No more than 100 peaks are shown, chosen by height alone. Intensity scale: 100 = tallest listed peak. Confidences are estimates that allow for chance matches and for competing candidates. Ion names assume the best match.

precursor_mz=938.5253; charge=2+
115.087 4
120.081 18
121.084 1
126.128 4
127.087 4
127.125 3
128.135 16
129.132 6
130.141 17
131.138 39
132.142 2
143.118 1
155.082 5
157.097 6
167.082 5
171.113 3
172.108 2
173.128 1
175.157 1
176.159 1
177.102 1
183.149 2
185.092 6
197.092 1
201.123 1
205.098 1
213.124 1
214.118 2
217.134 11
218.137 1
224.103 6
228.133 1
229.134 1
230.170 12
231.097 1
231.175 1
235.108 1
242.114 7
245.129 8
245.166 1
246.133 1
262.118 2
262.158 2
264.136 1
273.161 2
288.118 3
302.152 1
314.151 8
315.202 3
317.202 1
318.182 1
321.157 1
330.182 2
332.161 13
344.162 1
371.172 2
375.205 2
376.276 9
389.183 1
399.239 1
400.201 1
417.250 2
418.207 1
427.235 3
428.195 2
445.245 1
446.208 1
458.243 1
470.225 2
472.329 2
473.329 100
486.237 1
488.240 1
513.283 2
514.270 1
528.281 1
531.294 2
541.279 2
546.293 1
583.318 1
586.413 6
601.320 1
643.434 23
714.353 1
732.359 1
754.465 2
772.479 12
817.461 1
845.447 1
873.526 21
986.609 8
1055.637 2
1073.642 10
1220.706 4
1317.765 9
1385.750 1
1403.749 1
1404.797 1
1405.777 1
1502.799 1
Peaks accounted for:
y1: 376.276
y2: 473.329
y3: 586.413
y4: 643.434
y5: 772.479
y6: 873.526
y7: 986.609
y8: 1073.642
y9: 1220.706
y10: 1317.765
y11: 1404.797
b2: 171.113
b3: 318.182
b4: 375.205
y5-H2O: 754.465
y8-H2O: 1055.637
b6-H2O: 541.279
a2: 143.118
int. GP-CO: 127.087
int. GP: 155.082
int. PS-CO: 157.097
int. PS-H2O: 167.082
int. SL-CO: 173.128
int. GF-CO: 177.102
int. PS: 185.092
int. SL: 201.123
int. GF: 205.098
int. PF-CO: 217.134
int. GPS-H2O: 224.103
int. TE: 231.097
int. FS: 235.108
int. GPS: 242.114
int. PF: 245.129
int. GFG: 262.118
int. TEG: 288.118
int. FGP: 302.152
int. SPF-H2O: 314.151
int. SPF: 332.161
int. FGPS: 389.183
int. PFSL: 445.245
int. PFSLT: 546.293
imm(F): 120.081
intact tag: 230.170
tag reporter: 126.128
tag reporter: 127.125
tag reporter: 128.135
tag reporter: 129.132
tag reporter: 130.141
tag reporter: 131.138
imm(F) isotope: 121.084
tag reporter isotope: 132.142
int. PF-CO isotope: 218.137
intact tag isotope: 231.175
int. PF isotope: 246.133
Candidate sequences:
1. IGFGPSPFSLTEGLPK[TMT6plex] (prob. 0.99)
Mods: a TMT 6/10/11-plex tag on K16; Molecular formula: C86[13C]4H139N18[15N]O24; Calculated monoisotopic mass: 1875.0345 Da; Precursor error: +0.8 ppm; Backbone bonds with an ion: 14 of 15; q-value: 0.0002; Taxon: Mus musculus; Neutral mass: 1875.036 Da

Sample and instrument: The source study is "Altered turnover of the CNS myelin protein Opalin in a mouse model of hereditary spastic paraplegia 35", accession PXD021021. The sample comes from Mus musculus. Recorded for this sample: material: brain myelin; mixed conditions: wild type and FA2H knockout at 6, 13 and 17 months. Digestion: trypsin. The instrument in this experiment was LTQ Orbitrap Velos. Multiply charged fragments may be listed at their singly charged m/z, since the data were charge-deconvoluted.